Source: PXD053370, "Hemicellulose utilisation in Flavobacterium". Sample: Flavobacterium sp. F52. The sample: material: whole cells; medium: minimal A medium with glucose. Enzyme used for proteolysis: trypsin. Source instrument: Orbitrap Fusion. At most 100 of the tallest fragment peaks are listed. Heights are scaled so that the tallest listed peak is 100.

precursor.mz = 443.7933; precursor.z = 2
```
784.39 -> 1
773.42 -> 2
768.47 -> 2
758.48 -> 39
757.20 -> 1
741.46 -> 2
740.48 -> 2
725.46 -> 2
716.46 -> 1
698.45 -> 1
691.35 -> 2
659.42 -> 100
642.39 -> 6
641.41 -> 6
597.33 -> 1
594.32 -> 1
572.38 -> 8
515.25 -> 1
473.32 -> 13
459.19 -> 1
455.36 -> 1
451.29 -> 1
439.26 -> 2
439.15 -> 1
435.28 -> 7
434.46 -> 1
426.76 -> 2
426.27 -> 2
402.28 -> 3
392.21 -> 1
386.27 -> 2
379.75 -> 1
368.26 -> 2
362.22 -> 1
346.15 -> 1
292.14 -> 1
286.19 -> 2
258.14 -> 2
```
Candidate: KVSVAVKR
How sure: confident, 99%
Chemical formula: C39H75N13O10
Theoretical neutral mass: 885.5760 Da
Precursor error: -4.4 ppm
Backbone bonds with an ion: 5 of 7
Measured neutral mass: 885.572 Da
Assignments: 402.28: y3; 473.32: y4; 572.38: y5; 659.42: y6; 758.48: y7; 286.19: y2-NH3; 641.41: y6-H2O; 642.39: y6-NH3; 740.48: y7-H2O; 741.46: y7-NH3; 435.28: p-NH3^2; 258.14: int SVA